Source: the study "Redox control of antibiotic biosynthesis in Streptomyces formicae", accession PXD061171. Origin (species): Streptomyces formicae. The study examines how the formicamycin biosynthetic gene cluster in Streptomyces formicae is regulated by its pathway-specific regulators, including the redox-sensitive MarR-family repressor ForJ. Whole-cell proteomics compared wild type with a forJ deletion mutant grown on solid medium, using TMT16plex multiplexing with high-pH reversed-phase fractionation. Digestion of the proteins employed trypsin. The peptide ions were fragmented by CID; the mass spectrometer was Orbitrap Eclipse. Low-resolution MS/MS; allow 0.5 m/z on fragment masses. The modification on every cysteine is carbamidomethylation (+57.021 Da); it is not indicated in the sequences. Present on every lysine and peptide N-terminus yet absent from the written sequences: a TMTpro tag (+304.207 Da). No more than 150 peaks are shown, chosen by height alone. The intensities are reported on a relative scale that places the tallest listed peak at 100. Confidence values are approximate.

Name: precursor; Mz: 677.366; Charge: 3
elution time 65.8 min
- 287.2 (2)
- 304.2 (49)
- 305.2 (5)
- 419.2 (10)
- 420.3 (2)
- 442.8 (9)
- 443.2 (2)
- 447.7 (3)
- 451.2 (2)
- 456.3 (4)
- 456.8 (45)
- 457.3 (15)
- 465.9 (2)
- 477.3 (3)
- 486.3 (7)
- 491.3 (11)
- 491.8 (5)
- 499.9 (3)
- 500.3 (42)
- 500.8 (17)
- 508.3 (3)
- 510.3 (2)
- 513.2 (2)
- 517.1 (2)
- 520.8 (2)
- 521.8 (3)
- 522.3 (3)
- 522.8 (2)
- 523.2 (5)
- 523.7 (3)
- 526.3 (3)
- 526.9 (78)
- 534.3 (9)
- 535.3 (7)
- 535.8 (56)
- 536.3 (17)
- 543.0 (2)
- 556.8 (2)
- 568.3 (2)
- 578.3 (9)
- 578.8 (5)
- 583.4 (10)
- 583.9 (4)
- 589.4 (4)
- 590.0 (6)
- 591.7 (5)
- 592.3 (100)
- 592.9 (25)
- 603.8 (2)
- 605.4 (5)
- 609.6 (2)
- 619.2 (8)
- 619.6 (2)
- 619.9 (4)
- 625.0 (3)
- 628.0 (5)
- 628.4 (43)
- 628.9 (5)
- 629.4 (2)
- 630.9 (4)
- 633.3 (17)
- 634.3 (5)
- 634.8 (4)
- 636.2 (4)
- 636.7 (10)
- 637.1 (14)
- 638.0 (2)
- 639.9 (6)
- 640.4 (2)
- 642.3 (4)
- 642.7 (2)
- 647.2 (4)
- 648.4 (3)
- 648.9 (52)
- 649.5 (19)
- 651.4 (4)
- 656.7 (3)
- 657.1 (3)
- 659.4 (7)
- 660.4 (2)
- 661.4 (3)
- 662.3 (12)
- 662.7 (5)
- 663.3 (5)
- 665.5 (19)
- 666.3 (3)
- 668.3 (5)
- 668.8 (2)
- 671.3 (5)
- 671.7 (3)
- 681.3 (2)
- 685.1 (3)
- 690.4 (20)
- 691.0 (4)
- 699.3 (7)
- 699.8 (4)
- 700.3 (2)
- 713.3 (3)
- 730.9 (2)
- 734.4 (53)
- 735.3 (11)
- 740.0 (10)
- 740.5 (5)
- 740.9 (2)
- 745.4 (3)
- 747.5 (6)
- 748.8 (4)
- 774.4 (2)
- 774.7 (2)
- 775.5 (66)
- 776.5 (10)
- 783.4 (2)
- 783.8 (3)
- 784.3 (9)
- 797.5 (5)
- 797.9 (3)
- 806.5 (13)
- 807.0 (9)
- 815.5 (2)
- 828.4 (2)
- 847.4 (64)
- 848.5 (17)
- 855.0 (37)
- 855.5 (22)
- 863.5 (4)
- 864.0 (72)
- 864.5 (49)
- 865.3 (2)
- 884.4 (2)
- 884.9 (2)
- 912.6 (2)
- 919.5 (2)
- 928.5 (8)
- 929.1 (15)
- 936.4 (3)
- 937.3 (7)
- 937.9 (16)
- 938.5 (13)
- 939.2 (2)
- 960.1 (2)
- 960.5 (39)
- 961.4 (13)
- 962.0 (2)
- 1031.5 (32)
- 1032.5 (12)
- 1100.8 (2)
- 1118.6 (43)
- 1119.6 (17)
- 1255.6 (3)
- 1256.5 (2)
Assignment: AASAGLHSAILTVDDER, firm
Modified residues: only the fixed ones
Molecular formula: C80[13C]7H145N23[15N]2O30
Calculated mass: 2029.0765 Da
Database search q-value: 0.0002
From protein: Outer membrane stress sensor protease DegS (KY5_2774, A0A291Q840)
Protein's organism: Streptomyces formicae
Observed mass: 2029.076 Da
Order not shown by the fragments: A1-A4, V13-D14
Explained peaks: y(2) 304.2 | y(3) 419.2 | y(3) iso1 420.3 | b(7)^2 456.8 | b(8)-H2O^2 491.3 | b(8)^2 500.3 | b(9)-H2O^2 526.9 | y(4) or b(3) 534.3 | b(9)^2 535.8 | b(10)-H2O^2 583.4 | b(10)^2 592.3 | b(4) 605.4 | y(11)^2 628.4 | y(5) 633.3 | y(5) iso1 634.3 | b(11)^2 648.9 | b(5) 662.3 | b(12)-H2O^2 690.4 | y(6) 734.4 | y(6) iso1 735.3 | b(13)-H2O^2 or y(14)-H2O^2 740.0 | b(6) 775.5 | b(6) iso1 776.5 | b(14)^2 806.5 | y(7) 847.4 | y(7) iso1 848.5 | b(15)-H2O^2 855.0 | b(15)^2 864.0 | b(16)^2 928.5 | y(8) 960.5 | y(8) iso1 961.4 | y(9) 1031.5 | y(9) iso1 1032.5 | y(10) 1118.6 | y(10) iso1 1119.6 | y(11) 1255.6 | y(11) iso1 1256.5